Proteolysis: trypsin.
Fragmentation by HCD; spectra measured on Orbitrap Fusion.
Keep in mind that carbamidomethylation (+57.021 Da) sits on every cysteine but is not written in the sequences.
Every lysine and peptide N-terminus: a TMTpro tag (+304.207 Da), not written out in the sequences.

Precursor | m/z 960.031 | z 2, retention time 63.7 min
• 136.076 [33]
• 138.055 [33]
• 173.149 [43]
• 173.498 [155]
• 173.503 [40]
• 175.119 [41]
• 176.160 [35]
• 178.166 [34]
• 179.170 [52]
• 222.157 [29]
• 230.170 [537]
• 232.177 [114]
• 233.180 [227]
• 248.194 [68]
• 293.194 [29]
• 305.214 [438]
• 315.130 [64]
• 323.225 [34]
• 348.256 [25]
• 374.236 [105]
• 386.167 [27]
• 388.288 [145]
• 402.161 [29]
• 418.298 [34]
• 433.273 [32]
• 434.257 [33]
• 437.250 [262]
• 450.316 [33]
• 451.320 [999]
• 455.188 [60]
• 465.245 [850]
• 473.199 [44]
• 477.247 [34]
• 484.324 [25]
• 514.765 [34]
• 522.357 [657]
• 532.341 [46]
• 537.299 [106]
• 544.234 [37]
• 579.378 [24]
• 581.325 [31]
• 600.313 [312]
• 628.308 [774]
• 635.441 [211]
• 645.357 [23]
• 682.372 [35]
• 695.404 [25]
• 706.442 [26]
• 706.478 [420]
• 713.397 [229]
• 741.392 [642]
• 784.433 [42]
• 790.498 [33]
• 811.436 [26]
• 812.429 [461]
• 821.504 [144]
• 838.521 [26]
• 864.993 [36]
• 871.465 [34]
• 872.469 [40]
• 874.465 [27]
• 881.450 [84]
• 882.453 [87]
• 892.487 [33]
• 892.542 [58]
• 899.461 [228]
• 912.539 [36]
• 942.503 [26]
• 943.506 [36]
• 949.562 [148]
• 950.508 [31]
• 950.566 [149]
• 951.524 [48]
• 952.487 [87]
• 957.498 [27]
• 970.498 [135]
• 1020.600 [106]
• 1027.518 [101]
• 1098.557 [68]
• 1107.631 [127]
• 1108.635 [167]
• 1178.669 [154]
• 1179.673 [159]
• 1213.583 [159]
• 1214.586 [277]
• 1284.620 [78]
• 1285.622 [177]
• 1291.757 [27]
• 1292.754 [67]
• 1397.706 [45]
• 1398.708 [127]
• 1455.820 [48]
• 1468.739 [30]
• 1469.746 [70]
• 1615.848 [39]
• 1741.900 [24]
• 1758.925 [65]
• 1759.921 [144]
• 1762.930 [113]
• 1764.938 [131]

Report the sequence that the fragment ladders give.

Precursor record: m/z 960.031 | charge 2+ | neutral mass 1918.047 Da.

From a start of water plus a proton (19.018), the y ions read from the C-terminal end:
y1 451.320: +432.302 = K(+304.21)
y2 522.357: +71.037 = A
y3 635.441: +113.084 = L/I
y4 706.478: +71.037 = A
y5 821.504: +115.026 = D
y6 892.542: +71.038 = A
y7 949.562: +57.020 = G
y8 1020.600: +71.038 = A
y9 1107.631: +87.031 = S
y10 1178.669: +71.038 = A
y11 1291.757: +113.088 = L/I
Between the last y ion and the whole peptide (MH+): 627.30 = perhaps C(+57.02) + Y, after taking off the terminal +304.21 (order unknown)

Series: b; read from: N-terminus; start: a proton (1.007):
b1 465.245: +464.238 = C(+57.02) with the terminal +304.21
b2 628.308: +163.063 = Y
b3 741.392: +113.084 = L/I
b4 812.429: +71.037 = A
b5 899.461: +87.032 = S
b6 970.498: +71.037 = A
b7 1027.518: +57.020 = G
b8 1098.557: +71.039 = A
b9 1213.583: +115.026 = D
b10 1284.620: +71.037 = A
b11 1397.706: +113.086 = L/I
b12 1468.739: +71.033 = A
Subtract the last b ion from the whole peptide (MH+, less water): 432.31 = K(+304.21)

Match = CYIASAGADALAK, mass (calc.) = 1918.048 Da. These steps cannot tell L from I.

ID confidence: confident
Marked peaks: Y immonium at 136.08 | whole tag at 305.21 | internal AGAD at 315.13 | a1 at 437.25 | y1 at 451.32 | b1 at 465.25 | y2 at 522.36 | y10-NH3^2 at 581.33 | a2 at 600.31 | b2 at 628.31 | y3 at 635.44 | y4 at 706.48 | a3 at 713.40 | b3 at 741.39 | a4 at 784.43 | b4 at 812.43 | y5 at 821.50 | a5 at 871.47 | b5-H2O at 881.45 | b5-H2O isotope at 882.45 | y6 at 892.54 | b5 at 899.46 | a6 at 942.50 | y7 at 949.56 | y7 isotope at 950.57 | p-NH3^2 at 951.52 | b6-H2O at 952.49 | b6 at 970.50 | y8 at 1020.60 | b7 at 1027.52 | b8 at 1098.56 | y9 at 1107.63 | y9 isotope at 1108.64 | y10 at 1178.67 | y10 isotope at 1179.67 | b9 at 1213.58 | b10 at 1284.62 | y11 at 1291.76 | b11 at 1397.71 | b12 at 1468.74